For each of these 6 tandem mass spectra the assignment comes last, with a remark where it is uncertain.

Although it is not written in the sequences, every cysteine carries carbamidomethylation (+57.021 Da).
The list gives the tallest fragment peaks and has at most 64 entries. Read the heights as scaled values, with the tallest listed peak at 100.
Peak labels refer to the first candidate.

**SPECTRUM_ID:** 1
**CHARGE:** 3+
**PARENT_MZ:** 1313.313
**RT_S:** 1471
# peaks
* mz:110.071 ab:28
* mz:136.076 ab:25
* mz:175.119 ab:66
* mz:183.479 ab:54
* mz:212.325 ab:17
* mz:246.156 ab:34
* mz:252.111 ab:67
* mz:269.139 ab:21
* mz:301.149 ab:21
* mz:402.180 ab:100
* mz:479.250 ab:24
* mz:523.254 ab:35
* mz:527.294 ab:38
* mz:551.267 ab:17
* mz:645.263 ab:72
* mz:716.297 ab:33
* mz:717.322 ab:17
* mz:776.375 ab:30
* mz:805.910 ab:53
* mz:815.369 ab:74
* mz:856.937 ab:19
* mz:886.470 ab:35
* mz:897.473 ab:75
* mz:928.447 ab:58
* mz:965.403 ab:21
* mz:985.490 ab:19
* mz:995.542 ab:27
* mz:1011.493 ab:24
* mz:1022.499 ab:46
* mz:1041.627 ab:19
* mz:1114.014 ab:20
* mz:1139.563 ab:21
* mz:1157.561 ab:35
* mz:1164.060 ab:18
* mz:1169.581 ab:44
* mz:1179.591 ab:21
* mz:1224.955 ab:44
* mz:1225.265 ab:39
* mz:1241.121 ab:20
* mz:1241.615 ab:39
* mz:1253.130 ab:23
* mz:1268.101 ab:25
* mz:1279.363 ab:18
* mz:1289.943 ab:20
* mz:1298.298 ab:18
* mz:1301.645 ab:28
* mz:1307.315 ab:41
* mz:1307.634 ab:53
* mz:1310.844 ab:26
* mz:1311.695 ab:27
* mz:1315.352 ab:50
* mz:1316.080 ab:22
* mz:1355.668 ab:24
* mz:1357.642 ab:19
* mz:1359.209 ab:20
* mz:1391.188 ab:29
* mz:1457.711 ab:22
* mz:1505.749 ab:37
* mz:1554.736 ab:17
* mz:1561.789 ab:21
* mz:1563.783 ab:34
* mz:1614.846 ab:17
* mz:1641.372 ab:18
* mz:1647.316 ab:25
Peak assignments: 175.119 -> y1 +R, 246.156 -> y2 +A, 886.470 -> y9, 805.910 -> y15^2+, 1241.615 -> y22^2+, 1355.668 -> y24^2+ +EV, 1391.188 -> y25^2+ +A, 1505.749 -> y27^2+ +TQ, 1647.316 -> y30^2+ +AVI, 1225.265 -> y33^3+ +HNE, 402.180 -> b3 +YTH, 645.263 -> b5 +NE, 716.297 -> b6 +A, 815.369 -> b7 +V, 928.447 -> b8 +I, 1157.561 -> b10 +TQ, 1357.642 -> b12 +AE, 1114.014 -> b19^2+, 985.490 -> y18-H2O^2+, 1011.493 -> b9-H2O, 1139.563 -> b10-H2O, 1307.315 -> precursor-H2O^3+, 1307.634 -> precursor-NH3^3+, 252.111 -> int. HN, 301.149 -> int. TQA, 110.071 -> imm(H), 136.076 -> imm(Y)
Top candidate: YTHNEAVITQAEVEEVHQ(+0.98)FTPFHEITGGNAIVEAR [0.50] / YTHNEAVITQAEVEEVHQFTPFHEITGGNAIVEAR via the M+1 peak [0.20] / anything else [0.30]
Precursor neutral mass: 3936.917 Da

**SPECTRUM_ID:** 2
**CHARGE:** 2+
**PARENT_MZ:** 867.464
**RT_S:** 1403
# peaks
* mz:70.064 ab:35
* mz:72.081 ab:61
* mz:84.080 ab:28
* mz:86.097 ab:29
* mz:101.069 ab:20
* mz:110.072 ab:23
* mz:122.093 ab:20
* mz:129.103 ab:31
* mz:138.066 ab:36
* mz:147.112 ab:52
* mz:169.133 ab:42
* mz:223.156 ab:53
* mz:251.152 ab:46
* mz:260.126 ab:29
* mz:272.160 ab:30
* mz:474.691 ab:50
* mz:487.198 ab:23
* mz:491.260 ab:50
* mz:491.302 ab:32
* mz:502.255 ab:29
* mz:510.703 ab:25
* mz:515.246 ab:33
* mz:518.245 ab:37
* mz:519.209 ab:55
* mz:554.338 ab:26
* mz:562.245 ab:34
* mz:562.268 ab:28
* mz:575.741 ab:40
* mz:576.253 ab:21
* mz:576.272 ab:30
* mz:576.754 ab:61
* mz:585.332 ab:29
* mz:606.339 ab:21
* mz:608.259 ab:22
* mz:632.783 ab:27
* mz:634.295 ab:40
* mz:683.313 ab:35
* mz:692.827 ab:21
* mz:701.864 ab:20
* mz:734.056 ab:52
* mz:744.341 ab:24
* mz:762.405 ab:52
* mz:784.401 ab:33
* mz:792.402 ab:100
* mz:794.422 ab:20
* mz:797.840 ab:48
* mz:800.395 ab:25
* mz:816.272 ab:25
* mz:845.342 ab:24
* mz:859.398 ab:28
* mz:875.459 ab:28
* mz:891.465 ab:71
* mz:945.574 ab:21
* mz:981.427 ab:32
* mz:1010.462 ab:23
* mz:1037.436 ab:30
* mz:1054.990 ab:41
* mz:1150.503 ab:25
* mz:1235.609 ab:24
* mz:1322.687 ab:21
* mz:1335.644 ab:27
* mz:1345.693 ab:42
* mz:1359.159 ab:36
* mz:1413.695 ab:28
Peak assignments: 502.255 -> y4, 794.422 -> y15-H2O^2+, 70.064 -> imm(P), 84.080 -> imm(K-NH3), 86.097 -> imm(L/I)
Top candidate: KSATARNLGLYGPTER [0.35] / anything else [0.65]
Precursor neutral mass: 1732.913 Da

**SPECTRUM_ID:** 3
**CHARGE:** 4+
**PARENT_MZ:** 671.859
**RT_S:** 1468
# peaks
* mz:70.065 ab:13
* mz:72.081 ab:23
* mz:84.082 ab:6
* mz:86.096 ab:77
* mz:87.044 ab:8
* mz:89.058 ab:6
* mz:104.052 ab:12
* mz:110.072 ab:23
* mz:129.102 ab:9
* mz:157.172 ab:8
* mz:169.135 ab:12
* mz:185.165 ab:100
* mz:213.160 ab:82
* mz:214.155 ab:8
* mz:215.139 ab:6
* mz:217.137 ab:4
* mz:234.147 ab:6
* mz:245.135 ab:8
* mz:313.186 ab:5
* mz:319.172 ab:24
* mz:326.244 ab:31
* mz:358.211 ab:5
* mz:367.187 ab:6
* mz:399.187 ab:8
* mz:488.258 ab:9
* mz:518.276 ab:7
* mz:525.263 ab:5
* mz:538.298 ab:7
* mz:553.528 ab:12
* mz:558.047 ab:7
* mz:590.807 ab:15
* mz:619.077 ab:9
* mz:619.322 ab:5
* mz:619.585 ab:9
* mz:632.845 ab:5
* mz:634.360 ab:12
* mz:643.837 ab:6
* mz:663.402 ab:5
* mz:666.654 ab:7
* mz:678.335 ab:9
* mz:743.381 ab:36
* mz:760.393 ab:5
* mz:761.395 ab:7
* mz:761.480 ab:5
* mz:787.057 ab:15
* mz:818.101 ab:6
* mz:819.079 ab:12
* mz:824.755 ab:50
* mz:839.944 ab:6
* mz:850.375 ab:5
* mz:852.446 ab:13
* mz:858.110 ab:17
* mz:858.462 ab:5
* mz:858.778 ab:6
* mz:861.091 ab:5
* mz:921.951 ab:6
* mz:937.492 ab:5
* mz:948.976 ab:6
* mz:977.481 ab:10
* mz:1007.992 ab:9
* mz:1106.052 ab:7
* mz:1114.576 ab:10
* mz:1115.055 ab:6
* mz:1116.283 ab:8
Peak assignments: 319.172 -> y3 +GSR, 518.276 -> y5 +QA, 632.845 -> y11^2+, 839.944 -> y15^2+, 1114.576 -> y20^2+, 743.381 -> y20^3+, 787.057 -> y21^3+ +M, 824.755 -> y22^3+ +L, 213.160 -> b2 +IV, 326.244 -> b3 +L, 1007.992 -> y18-NH3^2+, 1106.052 -> y20-NH3^2+, 185.165 -> a2, 313.186 -> int. IQA, 70.065 -> imm(P), 72.081 -> imm(V), 84.082 -> imm(K-NH3), 86.096 -> imm(L/I), 104.052 -> imm(M), 110.072 -> imm(H)
Top candidate: IVLMPVHTDADIDKIQLEIQAGSR with a sodium ion in place of a proton (+21.982 Da); the site is not settled [0.40] / anything else [0.60]
Precursor neutral mass: 2683.407 Da

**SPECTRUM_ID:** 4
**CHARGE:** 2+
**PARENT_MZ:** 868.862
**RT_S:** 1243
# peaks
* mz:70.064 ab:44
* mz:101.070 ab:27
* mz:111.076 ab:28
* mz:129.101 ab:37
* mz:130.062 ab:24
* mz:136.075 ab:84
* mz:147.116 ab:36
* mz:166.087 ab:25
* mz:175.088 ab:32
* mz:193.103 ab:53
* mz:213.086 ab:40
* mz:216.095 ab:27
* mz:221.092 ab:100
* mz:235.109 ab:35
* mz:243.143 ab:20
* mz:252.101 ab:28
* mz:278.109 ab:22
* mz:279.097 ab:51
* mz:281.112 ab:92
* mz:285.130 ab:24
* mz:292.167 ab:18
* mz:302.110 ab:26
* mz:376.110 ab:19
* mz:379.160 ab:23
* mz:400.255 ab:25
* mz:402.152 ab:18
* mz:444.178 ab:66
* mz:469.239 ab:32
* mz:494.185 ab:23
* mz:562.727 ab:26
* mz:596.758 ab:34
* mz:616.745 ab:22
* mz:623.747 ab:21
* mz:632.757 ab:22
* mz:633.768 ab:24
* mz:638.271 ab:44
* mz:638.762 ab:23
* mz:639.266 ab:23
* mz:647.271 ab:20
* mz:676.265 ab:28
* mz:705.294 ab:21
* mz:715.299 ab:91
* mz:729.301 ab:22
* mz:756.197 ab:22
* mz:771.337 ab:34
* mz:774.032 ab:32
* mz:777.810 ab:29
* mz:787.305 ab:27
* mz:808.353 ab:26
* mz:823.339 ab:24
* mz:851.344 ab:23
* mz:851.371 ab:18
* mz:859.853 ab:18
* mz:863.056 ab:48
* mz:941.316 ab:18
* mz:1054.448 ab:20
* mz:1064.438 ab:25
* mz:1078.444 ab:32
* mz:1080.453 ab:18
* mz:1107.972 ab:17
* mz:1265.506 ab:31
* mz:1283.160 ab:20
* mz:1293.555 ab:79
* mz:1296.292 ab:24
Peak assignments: 166.087 -> y1 +F, 281.112 -> y2 +D, 444.178 -> y3 +Y, 715.299 -> y11^2+, 221.092 -> b2 +GY, 1078.444 -> b9, 1293.555 -> b11 +TN, 647.271 -> b11^2+, 638.271 -> b11-H2O^2+, 638.762 -> b11-NH3^2+, 777.810 -> b13-NH3^2+, 859.853 -> precursor-H2O^2+, 379.160 -> int. TNY, 494.185 -> int. TNYD, 70.064 -> imm(P), 136.075 -> imm(Y), 639.266 -> b11-NH3^2+ 13C
Top candidate: GYSPDKDWETNYDF [0.65] / anything else [0.35]
Precursor neutral mass: 1735.709 Da

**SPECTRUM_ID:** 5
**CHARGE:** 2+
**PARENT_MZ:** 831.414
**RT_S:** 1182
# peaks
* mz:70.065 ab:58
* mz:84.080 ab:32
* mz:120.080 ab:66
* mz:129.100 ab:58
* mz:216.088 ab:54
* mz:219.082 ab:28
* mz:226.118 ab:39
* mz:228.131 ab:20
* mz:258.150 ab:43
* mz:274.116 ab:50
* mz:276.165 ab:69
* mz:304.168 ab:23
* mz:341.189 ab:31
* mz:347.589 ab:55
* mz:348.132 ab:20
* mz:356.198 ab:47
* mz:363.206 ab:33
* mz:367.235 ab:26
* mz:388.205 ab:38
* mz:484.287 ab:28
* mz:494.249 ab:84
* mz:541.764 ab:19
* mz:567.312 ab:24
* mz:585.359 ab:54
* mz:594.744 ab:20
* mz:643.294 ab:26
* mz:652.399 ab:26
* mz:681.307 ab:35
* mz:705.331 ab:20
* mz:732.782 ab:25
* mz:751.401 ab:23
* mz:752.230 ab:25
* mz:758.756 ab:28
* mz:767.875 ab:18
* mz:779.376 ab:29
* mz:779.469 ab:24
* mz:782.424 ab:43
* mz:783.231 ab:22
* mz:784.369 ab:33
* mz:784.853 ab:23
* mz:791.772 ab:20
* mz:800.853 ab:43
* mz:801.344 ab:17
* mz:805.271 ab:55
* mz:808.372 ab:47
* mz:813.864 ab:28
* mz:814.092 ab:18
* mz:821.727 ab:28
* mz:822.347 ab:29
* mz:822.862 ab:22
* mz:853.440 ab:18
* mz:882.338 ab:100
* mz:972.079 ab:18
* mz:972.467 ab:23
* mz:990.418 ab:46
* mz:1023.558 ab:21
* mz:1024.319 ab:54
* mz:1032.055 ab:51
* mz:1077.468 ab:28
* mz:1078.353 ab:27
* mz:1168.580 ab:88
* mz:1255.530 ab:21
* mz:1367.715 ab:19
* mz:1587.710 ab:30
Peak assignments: 585.359 -> y5, 972.467 -> y8 +YSD(+21.98), 1168.580 -> y10 +PV, 219.082 -> b2 +MS, 494.249 -> b4 +FK, 853.440 -> b7 +PVY, 1077.468 -> b9 +SD(+21.98), 258.150 -> y2-H2O, 705.331 -> y6-NH3, 348.132 -> b3-H2O, 363.206 -> int. SFK, 70.065 -> imm(P), 84.080 -> imm(K-NH3), 120.080 -> imm(F)
Top candidate: MSFKPVYSDVPIEK plus a sodium ion in place of a proton (+21.982 Da), site not determined [0.40] / anything else [0.60]
Precursor neutral mass: 1660.813 Da

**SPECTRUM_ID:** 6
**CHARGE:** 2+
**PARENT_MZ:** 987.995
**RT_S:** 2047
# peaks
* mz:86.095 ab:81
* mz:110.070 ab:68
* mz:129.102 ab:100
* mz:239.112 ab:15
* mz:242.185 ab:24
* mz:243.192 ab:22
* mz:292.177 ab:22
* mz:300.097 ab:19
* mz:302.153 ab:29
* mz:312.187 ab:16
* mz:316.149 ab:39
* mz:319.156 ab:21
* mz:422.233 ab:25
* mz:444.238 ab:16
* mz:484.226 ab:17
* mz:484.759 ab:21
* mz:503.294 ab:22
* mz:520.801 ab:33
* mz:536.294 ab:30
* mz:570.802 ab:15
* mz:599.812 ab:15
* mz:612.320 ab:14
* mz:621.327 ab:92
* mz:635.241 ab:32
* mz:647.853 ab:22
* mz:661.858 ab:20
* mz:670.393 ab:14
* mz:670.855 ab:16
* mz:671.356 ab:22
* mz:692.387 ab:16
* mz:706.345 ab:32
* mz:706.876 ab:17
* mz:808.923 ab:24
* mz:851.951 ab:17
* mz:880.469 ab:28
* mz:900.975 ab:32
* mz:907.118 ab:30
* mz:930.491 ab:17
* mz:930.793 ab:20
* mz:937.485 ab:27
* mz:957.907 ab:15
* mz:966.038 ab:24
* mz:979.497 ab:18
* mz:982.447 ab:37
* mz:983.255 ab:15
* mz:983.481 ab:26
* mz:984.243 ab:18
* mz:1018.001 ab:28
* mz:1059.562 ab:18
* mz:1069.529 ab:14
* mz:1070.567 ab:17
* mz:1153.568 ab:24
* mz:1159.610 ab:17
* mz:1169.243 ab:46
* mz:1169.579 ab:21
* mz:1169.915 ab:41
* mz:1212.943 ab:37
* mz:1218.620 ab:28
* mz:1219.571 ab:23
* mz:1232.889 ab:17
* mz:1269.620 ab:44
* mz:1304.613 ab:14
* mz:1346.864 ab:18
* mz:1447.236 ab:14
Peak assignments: 880.469 -> y8, 129.102 -> y1-H2O, 86.095 -> imm(L/I)
Top candidate: KETLFGSSEN(+0.98)ITMTTVSK via the M+1 peak [0.50] / KETLFGSSENITMTTVSK via the M+2 peak [0.05] / anything else [0.45]
Precursor neutral mass: 1973.975 Da (M+1 peak)

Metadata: Proteolysis was carried out with trypsin. Precursor fragmentation: CID.